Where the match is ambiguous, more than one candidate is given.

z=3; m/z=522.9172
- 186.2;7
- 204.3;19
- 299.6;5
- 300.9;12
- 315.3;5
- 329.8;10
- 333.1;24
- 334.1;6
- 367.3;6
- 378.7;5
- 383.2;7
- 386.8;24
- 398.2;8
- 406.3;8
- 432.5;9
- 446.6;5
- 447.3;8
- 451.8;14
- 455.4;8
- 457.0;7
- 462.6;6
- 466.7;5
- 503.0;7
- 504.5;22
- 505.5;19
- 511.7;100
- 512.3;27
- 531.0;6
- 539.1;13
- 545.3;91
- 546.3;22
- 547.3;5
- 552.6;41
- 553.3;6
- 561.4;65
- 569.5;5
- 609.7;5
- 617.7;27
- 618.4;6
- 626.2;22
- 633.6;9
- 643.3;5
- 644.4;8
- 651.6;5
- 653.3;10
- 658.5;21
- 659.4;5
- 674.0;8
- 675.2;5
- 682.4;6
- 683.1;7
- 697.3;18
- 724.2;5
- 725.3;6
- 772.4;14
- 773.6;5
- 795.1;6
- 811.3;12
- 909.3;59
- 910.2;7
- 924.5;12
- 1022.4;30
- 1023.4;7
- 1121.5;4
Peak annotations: [(511.7, "b10^2"), (545.3, "y5"), (561.4, "b11^2"), (909.3, "b9"), (1022.4, "b10"), (512.3, "b11-H3PO4^2"), (617.7, "b12^2"), (386.8, "y7^2"), (333.1, "y3"), (626.2, "b7-H3PO4"), (546.3, "y5 iso1"), (658.5, "y6"), (204.3, "y2"), (697.3, "b8-H3PO4"), (772.4, "y7"), (811.3, "b9-H3PO4"), (924.5, "b10-H3PO4"), (329.8, "y6^2"), (633.6, "b13-H3PO4^2"), (455.4, "b9^2"), (398.2, "b8^2"), (406.3, "b9-H3PO4^2"), (186.2, "y2-H2O"), (910.2, "b9 iso1"), (383.2, "b4-H3PO4"), (462.6, "b10-H3PO4^2"), (682.4, "b13^2"), (795.1, "b8"), (724.2, "b7"), (659.4, "y6 iso1"), (1121.5, "b11")]
Leading candidate: AES[+79.9663]LGDAANLVLEGK 0.99
Molecular formula: C63H108N17O27P | Precursor mass error: -2.6 ppm | Neutral mass: 1565.730 Da

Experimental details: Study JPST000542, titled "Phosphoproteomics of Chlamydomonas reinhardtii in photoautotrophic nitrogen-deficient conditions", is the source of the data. Sample conditions: organism: Chlamydomonas reinhardtii; material: cells; genotype: wild type; medium: photoautotrophic, nitrogen-deficient, air with 5% CO2. Digestion: trypsin. The instrument used was LTQ Orbitrap. Fragments were measured at unit resolution, so match them within 0.5 m/z.